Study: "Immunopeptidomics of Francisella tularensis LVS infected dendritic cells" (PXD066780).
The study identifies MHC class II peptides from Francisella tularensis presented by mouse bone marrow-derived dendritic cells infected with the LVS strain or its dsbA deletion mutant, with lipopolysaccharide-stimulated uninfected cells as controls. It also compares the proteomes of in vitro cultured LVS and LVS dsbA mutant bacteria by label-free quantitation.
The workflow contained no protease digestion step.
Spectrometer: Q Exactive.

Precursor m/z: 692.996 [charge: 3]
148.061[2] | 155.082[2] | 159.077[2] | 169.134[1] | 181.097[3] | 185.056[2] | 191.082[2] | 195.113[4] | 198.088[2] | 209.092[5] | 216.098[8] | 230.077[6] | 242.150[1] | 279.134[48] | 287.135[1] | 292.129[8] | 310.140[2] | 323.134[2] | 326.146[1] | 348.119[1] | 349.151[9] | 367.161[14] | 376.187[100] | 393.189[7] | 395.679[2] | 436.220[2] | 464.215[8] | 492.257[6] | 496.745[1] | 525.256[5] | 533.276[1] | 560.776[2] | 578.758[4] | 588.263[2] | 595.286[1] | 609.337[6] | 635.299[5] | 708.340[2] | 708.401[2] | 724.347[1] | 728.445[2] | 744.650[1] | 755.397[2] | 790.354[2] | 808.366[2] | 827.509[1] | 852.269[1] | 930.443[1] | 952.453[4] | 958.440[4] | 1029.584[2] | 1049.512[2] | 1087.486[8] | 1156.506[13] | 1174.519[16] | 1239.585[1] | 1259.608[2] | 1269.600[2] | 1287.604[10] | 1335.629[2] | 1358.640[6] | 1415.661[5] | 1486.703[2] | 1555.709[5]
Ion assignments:
279.134 y2 +PY
376.187 y3 +P
209.092 b2 +[-17.0265]-QP
310.140 b3 +T
367.161 b4 +G
464.215 b5 +P
958.440 b9
1087.486 b10 +E
1174.519 b11 +S
1287.604 b12 +L
1358.640 b13 +A
1415.661 b14 +G
708.340 b14++
1486.703 b15 +A
191.082 b2-H2O
292.129 b3-H2O
349.151 b4-H2O
1156.506 b11-H2O
578.758 b11-H2O++
1269.600 b12-H2O
635.299 b12-H2O++
1555.709 b16-H2O
181.097 a2
436.220 a5
930.443 a9
1259.608 a12
155.082 internal-GP
159.077 internal-TG
195.113 internal-PP
198.088 internal-SQ-H2O
216.098 internal-SQ
242.150 internal-LAG
287.135 internal-ASQ
Potential peptides:
- [-17.0265]-QPTGPPPYHESLAGASQPPY, 0.99
Elemental formula: C95H133N23O30; Explained intensity: 81%; Bond coverage: 13 of 19; Organism: Mus musculus; Residues whose order the peaks leave open: Q1-P2, P6-H9, S16-Q17, P19-Y20